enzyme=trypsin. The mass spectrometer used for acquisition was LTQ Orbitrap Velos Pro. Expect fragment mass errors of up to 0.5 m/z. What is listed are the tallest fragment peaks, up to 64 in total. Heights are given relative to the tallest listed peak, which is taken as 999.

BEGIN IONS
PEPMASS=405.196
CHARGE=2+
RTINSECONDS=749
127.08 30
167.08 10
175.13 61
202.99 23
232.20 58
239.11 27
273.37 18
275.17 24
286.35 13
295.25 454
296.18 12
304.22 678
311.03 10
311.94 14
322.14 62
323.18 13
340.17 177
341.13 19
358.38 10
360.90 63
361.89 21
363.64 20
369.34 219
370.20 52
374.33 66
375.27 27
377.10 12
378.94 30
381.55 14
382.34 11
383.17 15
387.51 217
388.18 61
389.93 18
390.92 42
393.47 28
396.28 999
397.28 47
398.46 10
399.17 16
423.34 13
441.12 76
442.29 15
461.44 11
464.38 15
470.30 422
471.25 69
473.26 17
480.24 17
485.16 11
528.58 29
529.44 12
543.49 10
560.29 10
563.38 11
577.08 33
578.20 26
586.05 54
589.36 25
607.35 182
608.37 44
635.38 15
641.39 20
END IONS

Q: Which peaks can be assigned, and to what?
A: 232.20 (y2) | 369.34 (y3) | 470.30 (y4) | 607.35 (y5) | 304.22 (y5++) | 340.17 (b3) | 589.36 (y5-H2O) | 295.25 (y5-H2O++) | 322.14 (b3-H2O) | 396.28 (precursor-H2O++) | 370.20 (y3 13C) | 471.25 (y4 13C) | 608.37 (y5 13C)

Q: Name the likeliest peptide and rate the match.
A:
1) AMHTHGR	99%